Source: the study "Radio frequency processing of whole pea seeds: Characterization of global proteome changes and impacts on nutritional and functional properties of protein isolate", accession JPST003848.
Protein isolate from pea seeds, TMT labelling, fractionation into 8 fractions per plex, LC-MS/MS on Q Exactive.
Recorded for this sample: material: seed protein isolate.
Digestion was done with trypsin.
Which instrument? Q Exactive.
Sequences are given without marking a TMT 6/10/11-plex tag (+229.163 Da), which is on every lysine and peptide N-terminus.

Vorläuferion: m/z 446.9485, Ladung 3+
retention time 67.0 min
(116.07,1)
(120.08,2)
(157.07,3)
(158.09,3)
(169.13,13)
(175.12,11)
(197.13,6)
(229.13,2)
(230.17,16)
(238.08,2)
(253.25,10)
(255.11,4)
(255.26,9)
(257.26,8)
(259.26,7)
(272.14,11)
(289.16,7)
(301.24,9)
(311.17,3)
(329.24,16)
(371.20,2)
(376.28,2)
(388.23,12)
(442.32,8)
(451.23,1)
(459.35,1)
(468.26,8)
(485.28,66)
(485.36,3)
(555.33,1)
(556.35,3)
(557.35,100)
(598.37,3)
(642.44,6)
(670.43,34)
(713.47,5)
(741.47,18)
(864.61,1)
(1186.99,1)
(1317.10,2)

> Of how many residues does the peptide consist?
Its length is 10 residues.

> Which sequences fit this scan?
VLDLAIPVNR
Assignment confidence: very high

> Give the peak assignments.
y(1)-NH3 158.09
int. PV-CO 169.13
y(1) 175.12
int. PV 197.13
tag ion 230.17
y(2)-NH3 272.14
y(2) 289.16
a(1) 301.24
int. PVN 311.17
b(1) 329.24
y(3)-NH3 371.20
y(3) 388.23
b(2) 442.32
y(4)-NH3 468.26
y(4) 485.28
b(3) 557.35
y(5) 598.37
a(4) 642.44
b(4) 670.43
a(5) 713.47
b(5) 741.47

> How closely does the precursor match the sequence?
The calculated m/z comes out at 446.9484, for an error of +0.2 ppm.